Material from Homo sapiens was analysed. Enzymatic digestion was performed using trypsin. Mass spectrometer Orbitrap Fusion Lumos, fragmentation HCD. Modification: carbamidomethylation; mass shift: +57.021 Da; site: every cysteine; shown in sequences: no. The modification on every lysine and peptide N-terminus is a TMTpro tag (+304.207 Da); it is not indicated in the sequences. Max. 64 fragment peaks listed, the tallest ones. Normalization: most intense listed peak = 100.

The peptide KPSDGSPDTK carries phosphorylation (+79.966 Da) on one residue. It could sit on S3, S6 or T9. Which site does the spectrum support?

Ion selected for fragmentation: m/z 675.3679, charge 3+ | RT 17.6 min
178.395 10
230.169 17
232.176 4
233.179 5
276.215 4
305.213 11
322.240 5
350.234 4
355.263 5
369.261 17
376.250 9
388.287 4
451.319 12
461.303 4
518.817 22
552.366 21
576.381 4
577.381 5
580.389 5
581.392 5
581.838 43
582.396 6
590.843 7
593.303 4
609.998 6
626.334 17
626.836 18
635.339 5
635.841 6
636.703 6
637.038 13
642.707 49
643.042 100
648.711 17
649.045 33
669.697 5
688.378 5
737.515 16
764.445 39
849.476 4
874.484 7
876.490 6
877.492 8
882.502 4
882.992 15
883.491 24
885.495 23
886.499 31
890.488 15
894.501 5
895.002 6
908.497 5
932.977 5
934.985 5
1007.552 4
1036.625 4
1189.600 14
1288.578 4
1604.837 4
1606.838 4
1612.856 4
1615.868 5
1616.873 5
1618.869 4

The modification is assigned to S6: KPSDGS[+79.9663]PDTK. Evidence: b3++ at 461.303, b4++ at 518.817 and b4 at 1036.625. Fits S6. Does not fit S3. The ions y2 at 552.366 and y4 at 764.445 fit S6 and not T9.

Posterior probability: 99%
Assigned peaks: tag ion (305.213), b1++ (369.261), y1 (451.319), b3++ (461.303), b4++ (518.817), y2 (552.366), b6-H3PO4++ (581.838), p-H3PO4+++ (642.707), p-H3PO4+++ iso1 (643.042), p-NH3+++ (669.697), b1 (737.515), y4 (764.445), y6-H3PO4 (890.488), b4 (1036.625), y9-H3PO4 (1189.600)